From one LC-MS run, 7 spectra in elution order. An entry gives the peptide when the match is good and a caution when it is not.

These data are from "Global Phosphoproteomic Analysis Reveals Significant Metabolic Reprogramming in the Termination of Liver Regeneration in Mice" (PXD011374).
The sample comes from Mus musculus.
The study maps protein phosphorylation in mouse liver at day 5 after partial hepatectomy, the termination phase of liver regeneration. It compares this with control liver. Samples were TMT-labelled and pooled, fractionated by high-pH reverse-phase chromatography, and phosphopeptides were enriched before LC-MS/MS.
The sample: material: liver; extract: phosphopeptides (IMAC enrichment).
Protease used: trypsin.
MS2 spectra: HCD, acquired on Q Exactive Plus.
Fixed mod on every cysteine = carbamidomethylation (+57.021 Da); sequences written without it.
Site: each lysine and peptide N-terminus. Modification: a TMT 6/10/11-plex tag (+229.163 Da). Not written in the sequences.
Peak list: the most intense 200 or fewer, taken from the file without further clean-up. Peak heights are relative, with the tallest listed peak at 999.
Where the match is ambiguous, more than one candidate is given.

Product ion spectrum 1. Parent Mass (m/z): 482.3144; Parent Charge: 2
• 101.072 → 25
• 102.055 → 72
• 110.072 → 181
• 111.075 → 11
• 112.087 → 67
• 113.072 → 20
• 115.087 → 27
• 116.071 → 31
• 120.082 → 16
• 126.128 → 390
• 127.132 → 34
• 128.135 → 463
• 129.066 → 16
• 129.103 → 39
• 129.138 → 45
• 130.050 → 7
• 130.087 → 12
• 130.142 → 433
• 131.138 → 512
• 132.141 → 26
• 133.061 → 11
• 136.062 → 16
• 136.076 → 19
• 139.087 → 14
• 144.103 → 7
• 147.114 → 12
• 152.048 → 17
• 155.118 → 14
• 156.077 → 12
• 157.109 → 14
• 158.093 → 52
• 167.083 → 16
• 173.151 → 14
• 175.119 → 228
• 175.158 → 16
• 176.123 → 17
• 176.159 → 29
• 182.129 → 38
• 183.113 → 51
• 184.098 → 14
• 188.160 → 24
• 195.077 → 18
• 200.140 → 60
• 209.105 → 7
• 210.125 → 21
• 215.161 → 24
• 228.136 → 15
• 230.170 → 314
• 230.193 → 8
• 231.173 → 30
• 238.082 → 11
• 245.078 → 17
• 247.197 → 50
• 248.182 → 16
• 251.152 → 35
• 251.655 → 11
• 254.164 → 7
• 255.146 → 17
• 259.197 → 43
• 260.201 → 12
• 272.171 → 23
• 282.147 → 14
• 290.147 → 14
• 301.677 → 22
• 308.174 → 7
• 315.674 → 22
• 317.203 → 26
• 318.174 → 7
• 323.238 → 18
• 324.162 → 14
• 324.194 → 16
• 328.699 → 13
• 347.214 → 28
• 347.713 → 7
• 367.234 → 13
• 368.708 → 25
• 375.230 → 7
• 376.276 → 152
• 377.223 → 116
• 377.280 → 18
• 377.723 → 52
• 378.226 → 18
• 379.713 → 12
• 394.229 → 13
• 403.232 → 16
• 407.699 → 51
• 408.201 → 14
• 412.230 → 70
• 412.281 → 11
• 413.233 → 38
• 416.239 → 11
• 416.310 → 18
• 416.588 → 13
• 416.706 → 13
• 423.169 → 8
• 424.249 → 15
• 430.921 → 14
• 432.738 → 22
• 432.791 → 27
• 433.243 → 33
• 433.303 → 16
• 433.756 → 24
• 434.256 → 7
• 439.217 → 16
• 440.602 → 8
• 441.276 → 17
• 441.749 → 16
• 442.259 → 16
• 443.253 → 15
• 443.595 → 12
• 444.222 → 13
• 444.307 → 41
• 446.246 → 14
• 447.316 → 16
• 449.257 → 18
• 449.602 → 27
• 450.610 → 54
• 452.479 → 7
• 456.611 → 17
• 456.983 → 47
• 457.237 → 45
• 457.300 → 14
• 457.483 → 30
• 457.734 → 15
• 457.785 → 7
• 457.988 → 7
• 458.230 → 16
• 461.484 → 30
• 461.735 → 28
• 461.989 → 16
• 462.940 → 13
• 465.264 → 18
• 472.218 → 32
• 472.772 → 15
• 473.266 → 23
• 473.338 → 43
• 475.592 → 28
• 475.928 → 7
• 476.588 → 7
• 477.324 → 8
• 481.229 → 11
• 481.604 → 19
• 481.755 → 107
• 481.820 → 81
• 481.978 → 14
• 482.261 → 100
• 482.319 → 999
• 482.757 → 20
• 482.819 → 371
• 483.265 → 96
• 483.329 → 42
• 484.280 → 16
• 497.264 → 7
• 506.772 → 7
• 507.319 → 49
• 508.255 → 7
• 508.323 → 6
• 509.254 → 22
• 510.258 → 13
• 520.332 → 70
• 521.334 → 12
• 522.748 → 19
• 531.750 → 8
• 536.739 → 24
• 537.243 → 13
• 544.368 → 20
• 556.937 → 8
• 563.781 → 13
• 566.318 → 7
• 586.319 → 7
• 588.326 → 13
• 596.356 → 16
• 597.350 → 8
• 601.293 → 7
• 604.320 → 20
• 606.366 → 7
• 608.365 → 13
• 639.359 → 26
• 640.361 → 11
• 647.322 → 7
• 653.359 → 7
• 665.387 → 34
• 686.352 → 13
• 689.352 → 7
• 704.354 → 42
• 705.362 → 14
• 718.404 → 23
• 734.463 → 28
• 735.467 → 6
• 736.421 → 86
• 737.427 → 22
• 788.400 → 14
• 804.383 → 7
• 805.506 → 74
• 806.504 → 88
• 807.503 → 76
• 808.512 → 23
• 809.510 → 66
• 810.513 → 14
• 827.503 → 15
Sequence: no confident match
Precursor neutral mass: 962.614 Da

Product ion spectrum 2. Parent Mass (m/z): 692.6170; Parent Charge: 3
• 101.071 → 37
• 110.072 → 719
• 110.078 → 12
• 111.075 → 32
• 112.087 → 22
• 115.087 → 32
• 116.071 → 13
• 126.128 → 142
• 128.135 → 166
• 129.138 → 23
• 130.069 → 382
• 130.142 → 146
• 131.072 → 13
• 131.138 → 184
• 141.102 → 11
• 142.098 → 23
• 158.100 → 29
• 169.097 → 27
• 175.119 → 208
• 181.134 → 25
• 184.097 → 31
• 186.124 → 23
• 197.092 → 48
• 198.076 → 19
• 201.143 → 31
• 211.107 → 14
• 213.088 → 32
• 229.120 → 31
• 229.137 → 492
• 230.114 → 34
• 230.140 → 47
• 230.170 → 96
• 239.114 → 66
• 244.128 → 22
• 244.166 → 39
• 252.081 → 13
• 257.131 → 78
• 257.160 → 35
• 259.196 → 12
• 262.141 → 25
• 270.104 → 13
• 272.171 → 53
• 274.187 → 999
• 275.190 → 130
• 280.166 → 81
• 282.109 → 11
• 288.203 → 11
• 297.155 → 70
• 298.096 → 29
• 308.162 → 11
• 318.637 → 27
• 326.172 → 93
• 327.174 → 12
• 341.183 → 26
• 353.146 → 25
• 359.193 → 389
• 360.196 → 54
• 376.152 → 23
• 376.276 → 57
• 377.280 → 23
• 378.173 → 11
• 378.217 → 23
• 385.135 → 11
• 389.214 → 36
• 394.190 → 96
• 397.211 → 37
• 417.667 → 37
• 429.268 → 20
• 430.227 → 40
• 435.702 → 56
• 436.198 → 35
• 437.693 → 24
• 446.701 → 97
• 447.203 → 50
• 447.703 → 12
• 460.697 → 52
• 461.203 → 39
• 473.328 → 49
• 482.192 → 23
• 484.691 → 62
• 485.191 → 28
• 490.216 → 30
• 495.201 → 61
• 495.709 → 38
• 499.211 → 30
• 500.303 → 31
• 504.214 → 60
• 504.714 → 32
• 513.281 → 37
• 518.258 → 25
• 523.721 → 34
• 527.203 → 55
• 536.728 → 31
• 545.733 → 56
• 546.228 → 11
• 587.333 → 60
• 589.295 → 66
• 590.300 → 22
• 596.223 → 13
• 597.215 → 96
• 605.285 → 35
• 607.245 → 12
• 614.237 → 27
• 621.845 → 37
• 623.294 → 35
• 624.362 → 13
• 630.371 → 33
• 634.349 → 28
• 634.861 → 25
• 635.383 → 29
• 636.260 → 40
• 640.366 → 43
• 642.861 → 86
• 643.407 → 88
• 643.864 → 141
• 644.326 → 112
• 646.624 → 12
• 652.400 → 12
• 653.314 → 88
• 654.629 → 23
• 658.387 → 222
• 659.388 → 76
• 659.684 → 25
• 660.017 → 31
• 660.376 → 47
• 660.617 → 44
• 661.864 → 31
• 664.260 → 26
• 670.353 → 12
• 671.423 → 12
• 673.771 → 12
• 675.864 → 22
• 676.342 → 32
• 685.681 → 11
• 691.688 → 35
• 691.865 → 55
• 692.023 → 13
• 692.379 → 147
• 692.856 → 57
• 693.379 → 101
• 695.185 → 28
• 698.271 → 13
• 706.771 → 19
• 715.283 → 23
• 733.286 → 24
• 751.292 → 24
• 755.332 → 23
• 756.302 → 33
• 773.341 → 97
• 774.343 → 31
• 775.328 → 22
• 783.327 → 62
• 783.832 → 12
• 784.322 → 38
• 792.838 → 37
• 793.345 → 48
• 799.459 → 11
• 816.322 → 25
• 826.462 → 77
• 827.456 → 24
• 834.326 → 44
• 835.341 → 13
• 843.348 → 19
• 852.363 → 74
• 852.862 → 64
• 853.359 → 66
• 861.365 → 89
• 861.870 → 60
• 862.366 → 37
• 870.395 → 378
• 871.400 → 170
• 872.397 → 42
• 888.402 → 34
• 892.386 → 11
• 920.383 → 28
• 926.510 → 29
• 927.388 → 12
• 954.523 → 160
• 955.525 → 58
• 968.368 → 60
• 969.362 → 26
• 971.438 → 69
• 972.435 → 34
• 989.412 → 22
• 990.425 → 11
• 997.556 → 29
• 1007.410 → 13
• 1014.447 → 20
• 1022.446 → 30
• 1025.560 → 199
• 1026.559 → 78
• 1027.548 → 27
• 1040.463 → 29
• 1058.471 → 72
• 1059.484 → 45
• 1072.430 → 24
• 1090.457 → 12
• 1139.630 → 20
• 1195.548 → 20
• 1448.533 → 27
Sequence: unknown
Precursor neutral mass: 2074.829 Da

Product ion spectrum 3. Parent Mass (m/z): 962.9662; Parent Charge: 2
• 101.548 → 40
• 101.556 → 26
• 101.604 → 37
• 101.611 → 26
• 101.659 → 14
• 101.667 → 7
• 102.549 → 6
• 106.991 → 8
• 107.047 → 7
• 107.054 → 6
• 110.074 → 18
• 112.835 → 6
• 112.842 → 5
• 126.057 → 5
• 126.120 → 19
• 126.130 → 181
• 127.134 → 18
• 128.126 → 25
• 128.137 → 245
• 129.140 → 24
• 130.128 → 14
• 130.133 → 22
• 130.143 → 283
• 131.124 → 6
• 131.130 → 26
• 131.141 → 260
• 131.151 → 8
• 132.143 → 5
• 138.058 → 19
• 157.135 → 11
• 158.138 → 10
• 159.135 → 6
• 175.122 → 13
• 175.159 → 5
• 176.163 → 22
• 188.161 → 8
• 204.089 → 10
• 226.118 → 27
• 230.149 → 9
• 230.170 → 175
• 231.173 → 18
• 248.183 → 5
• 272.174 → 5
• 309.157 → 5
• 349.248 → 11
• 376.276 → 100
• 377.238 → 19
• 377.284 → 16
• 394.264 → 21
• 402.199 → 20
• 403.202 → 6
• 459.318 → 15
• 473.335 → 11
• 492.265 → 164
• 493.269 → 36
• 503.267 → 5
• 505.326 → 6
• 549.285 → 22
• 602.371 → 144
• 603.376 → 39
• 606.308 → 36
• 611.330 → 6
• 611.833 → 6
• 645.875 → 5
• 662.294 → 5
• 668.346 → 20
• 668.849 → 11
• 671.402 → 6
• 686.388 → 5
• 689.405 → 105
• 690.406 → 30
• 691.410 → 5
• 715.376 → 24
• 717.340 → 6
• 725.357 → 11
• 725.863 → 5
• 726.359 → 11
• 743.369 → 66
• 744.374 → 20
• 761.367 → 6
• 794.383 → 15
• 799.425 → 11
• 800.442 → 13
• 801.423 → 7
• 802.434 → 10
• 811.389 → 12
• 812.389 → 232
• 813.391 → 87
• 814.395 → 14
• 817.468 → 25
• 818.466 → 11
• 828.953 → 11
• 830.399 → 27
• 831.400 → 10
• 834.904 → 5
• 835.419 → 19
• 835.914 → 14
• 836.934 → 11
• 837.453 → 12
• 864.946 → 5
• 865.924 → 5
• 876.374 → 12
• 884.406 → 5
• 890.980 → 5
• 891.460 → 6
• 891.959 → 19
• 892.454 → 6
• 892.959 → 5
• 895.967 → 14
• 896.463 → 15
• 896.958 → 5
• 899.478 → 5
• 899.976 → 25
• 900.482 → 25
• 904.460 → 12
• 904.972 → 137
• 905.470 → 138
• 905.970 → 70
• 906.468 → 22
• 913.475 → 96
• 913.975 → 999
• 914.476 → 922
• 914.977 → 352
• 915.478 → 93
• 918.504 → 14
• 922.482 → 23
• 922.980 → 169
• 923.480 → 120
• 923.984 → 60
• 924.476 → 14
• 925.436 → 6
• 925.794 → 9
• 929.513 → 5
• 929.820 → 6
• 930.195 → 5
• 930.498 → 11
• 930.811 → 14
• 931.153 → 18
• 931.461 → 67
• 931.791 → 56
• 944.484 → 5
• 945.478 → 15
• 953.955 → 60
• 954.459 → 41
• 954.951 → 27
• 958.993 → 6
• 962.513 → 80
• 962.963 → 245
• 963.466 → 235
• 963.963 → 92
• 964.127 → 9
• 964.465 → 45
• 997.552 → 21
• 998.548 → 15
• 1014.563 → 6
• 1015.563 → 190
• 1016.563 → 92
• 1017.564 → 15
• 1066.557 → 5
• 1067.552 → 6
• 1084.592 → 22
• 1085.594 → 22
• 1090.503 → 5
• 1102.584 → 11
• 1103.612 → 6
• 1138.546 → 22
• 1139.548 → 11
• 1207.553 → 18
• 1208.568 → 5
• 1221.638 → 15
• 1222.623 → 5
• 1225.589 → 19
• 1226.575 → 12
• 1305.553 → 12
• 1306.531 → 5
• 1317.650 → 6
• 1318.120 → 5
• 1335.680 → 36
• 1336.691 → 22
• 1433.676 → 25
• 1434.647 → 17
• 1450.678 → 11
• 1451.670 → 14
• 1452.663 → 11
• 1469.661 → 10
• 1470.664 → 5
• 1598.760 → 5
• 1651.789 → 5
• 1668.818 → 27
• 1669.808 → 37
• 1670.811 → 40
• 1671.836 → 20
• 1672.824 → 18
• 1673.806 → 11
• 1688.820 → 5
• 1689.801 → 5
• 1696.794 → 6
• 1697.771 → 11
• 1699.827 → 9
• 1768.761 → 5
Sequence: unassigned
Precursor neutral mass: 1923.918 Da

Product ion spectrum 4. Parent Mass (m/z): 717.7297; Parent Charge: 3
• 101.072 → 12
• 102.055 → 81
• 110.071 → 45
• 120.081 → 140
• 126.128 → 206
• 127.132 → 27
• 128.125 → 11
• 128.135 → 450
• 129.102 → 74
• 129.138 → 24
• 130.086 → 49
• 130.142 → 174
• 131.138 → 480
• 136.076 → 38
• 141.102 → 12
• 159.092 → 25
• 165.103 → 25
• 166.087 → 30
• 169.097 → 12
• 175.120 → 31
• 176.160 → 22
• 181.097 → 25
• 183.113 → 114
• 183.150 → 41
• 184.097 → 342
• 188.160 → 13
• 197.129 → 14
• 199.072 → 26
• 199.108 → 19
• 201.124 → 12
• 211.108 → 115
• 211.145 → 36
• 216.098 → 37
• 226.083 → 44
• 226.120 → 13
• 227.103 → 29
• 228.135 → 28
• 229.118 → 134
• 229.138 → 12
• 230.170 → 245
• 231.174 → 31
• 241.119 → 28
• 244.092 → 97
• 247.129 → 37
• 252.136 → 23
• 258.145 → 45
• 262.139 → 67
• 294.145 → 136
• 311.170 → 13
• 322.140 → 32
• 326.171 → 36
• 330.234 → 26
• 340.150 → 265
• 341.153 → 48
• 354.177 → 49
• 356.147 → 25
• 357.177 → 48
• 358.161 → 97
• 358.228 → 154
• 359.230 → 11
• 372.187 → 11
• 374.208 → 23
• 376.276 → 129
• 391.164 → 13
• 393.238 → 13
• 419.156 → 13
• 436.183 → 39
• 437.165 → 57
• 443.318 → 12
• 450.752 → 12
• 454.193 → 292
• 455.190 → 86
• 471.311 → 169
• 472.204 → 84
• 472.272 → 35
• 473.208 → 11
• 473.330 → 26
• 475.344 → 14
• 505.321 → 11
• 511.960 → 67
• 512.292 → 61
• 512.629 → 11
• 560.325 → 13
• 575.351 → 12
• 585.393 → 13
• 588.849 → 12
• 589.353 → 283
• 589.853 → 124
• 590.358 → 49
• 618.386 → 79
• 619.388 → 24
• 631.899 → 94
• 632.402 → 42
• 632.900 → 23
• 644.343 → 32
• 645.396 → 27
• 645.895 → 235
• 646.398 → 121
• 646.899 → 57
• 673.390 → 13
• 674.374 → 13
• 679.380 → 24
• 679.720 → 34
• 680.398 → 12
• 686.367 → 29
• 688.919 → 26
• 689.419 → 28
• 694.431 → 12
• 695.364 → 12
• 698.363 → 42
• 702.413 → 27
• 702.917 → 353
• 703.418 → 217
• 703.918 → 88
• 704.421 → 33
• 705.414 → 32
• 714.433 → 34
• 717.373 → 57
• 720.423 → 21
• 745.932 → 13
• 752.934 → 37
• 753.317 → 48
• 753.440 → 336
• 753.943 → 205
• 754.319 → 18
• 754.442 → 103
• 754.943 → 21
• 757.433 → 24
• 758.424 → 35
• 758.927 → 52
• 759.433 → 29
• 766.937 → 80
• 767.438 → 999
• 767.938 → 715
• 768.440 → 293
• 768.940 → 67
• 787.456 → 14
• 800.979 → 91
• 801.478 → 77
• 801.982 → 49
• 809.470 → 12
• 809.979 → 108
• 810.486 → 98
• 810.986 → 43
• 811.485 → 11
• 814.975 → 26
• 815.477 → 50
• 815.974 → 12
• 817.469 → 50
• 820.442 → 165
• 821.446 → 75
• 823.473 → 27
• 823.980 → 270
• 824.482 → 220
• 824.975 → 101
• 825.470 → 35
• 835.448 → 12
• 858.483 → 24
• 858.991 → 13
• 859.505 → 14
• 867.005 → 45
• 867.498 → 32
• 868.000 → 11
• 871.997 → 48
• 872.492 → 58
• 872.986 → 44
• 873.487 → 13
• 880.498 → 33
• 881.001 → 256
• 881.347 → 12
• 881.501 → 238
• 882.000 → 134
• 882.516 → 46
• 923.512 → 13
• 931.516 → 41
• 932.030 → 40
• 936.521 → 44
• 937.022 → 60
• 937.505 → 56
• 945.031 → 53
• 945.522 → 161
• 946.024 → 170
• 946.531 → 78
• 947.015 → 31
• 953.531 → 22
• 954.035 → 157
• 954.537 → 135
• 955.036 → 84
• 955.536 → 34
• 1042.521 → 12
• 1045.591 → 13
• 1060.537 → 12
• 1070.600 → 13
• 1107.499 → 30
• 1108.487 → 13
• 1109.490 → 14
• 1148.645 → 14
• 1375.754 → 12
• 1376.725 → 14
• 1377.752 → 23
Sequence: no confident match
Precursor neutral mass: 2150.167 Da

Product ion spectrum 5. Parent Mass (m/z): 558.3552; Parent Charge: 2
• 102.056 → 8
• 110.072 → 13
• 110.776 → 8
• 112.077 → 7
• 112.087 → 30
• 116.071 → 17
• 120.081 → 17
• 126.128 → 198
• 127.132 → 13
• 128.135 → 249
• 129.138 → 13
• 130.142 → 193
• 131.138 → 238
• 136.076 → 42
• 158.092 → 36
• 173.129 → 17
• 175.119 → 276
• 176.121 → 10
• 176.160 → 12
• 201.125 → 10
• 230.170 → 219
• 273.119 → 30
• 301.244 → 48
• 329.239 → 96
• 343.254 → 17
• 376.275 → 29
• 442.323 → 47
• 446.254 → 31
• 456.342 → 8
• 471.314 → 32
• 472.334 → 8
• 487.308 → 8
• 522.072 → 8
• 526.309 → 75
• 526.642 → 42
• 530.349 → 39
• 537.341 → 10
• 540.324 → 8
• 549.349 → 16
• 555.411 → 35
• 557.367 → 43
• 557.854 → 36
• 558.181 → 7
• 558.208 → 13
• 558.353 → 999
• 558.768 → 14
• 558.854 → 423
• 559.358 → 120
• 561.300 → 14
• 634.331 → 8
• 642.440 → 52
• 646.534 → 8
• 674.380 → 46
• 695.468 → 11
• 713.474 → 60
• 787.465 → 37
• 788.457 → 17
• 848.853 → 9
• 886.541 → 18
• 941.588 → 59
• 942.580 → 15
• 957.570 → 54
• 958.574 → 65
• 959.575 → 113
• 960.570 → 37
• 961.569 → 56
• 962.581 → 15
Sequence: VLLSALDR (prob. 0.90)
Precursor error: +4.1 ppm
Precursor neutral mass: 1114.696 Da
Ion assignments:
175.119: y1
561.300: y5
674.380: y6
787.465: y7
329.239: b1
442.323: b2
555.411: b3
642.440: b4
713.474: b5
941.588: b7
158.092: y1-NH3
273.119: y2-NH3
695.468: b5-H2O
301.244: a1
549.349: precursor-H2O^2
558.353: precursor^2
173.129: internal LS-CO
201.125: internal LS
112.087: imm(R-NH3)
230.170: intact tag
126.128: reporter
127.132: reporter
128.135: reporter
129.138: reporter
130.142: reporter
131.138: reporter
176.121: y1 13C
558.854: precursor^2 13C
559.358: precursor^2 13C2

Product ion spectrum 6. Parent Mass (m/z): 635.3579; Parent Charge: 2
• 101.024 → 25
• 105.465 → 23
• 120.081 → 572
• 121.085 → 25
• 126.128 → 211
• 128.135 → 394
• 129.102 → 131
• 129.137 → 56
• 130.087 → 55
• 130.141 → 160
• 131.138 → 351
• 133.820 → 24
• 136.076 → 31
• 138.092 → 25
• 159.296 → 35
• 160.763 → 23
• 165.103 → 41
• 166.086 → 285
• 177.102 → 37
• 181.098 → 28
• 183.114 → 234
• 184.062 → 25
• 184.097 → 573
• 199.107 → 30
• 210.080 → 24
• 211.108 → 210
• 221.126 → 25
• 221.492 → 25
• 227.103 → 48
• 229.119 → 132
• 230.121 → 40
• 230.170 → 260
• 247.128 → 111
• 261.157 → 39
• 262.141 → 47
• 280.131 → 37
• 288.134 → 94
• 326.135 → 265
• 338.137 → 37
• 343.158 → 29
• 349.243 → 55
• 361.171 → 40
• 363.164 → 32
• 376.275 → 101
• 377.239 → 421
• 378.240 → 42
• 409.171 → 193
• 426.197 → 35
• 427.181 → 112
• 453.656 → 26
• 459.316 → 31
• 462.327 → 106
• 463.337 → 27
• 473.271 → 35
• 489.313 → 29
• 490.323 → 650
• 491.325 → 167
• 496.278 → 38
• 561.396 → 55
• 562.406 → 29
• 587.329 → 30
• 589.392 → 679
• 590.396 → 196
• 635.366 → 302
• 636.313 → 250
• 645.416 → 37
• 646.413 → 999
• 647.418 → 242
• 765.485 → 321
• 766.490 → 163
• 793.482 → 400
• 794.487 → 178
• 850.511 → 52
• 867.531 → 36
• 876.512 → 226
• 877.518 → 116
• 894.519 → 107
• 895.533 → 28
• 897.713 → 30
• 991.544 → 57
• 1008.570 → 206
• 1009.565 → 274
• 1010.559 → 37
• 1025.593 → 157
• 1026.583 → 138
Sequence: unidentified
Precursor neutral mass: 1268.701 Da

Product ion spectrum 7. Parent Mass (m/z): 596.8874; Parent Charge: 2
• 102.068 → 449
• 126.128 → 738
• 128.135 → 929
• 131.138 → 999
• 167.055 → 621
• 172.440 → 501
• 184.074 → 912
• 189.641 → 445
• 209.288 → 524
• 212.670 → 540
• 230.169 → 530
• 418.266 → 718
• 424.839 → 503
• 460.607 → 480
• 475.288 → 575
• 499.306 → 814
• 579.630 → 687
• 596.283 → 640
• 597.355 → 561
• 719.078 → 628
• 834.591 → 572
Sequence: no reliable match
Precursor neutral mass: 1191.760 Da